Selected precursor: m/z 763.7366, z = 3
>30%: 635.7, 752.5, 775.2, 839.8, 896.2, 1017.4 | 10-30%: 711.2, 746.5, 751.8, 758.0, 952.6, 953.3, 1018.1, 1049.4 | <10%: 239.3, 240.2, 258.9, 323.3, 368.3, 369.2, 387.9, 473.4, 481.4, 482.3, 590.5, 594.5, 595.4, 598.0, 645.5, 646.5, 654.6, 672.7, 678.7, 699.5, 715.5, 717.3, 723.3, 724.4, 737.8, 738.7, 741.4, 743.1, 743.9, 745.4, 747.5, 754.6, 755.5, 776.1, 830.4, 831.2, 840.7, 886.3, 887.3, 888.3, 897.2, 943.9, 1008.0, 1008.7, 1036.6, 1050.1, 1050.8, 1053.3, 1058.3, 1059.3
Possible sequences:
  QQELLEKLQLYEEENARR, almost certain
Mods: none; Chemical formula: C98H161N29O34; Monoisotopic mass: 2288.1761 Da; Precursor mass error: +5.2 ppm; Matched intensity: 48%; Backbone bonds with an ion: 7 of 17; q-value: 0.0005; Order not fixed by the main ion series: L8-Q9, L10-R18
Assigned peaks: {"y9²⁺": 590.5, "y11²⁺": 711.2, "y12²⁺": 775.2, "y13²⁺": 839.8, "y14²⁺": 896.2, "y15²⁺": 952.6, "y15³⁺": 635.7, "y16²⁺": 1017.4, "b6": 741.4, "b4-NH3": 482.3, "b6-H2O": 723.3, "y8-NH3 or b17-H2O²⁺": 1049.4, "p-H2O³⁺": 758.0}

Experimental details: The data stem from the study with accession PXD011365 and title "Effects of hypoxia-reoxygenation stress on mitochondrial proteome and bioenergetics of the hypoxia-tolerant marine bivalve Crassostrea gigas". The sample comes from Magallana gigas. Sample conditions: material: gill mitochondria. The protease here was trypsin. The fragmentation method was CID. Fragment masses are of low resolution, good to about 0.5 m/z.